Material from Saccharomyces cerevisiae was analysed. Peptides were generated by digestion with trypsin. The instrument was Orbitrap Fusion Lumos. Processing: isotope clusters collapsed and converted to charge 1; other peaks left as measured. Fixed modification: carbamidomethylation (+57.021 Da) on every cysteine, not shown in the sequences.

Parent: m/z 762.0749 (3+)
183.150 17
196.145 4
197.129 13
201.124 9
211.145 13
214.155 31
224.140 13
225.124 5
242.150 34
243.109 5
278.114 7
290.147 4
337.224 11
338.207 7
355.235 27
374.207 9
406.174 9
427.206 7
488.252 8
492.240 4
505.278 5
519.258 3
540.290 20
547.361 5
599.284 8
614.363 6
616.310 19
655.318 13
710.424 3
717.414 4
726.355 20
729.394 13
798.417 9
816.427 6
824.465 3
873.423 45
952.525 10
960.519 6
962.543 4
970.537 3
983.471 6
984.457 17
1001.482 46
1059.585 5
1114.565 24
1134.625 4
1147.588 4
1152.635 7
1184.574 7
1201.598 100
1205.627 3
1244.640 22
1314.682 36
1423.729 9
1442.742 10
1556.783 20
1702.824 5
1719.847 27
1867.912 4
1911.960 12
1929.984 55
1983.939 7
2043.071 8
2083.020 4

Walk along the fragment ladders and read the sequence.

The precursor appears at m/z 762.0749 with charge 3+; its neutral mass is 2283.203 Da.

y ions, from the C-terminus, starting at water plus a proton (19.018):
y2 290.147: +271.129 = possibly D + R
y3 427.206: +137.059 = H
y4 540.290: +113.084 = L/I
y5 655.318: +115.028 = D
y6 726.355: +71.037 = A
y7 873.423: +147.068 = F
y8 1001.482: +128.059 = Q
y9 1114.565: +113.083 = L/I
y10 1201.598: +87.033 = S
y11 1314.682: +113.084 = L/I
y12 1442.742: +128.060 = Q
y13 1556.783: +114.041 = N
y14 1719.847: +163.064 = Y
y16 1929.984: +210.137 = possibly L/I + P
y17 2043.071: +113.087 = L/I
Whole peptide (MH+) minus the last y ion: 241.14 = possibly L/I + Q

The b series is read from the N-terminus and starts from a proton (1.007):
b2 242.150: +241.143 = possibly L/I + Q
b3 355.235: +113.085 = L/I
b(n) 970.537: +615.302 = a gap of unknown composition

Reading, N- to C-terminus: [gap 241.143]L[gap 210.137]YNQLSLQFADLH[gap 271.129] (unresolved stretches are given as masses). Any L could be I.

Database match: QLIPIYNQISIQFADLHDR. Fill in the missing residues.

241.143 Da is QL, whose residues add up to 241.143.
210.137 Da is PI, whose residues add up to 210.137.
271.129 Da is DR, whose residues add up to 271.128.
The whole peptide comes to 2283.201 Da, against 2283.203 measured.

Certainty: 99%
Peak identities: IP-CO internal 183.150, IS internal 201.124, IP internal 211.145, a2 214.155, b2-H2O 224.140, b2-NH3 225.124, b2 242.150, NQ internal 243.109, YN internal 278.114, y2 290.147, b3-H2O 337.224, b3-NH3 338.207, b3 355.235, PIY internal 374.207, YNQ internal 406.174, y3 427.206, PIYN internal 488.252, y8-H2O^2+ 492.240, IYNQ internal 519.258, y4 540.290, b5-H2O 547.361, PIYNQ internal 616.310, y5 655.318, b6-H2O 710.424, y6 726.355, PIYNQI internal 729.394, b7-H2O 824.465, y7 873.423, b8-H2O 952.525, b8 970.537, y8-H2O 983.471, y8-NH3 984.457, y8 1001.482, y9 1114.565, b10-H2O 1152.635, y10-NH3 1184.574, y10 1201.598, y11 1314.682, y12 1442.742, y13 1556.783, y14-NH3 1702.824, y14 1719.847, y16-H2O 1911.960, y16 1929.984, y17 2043.071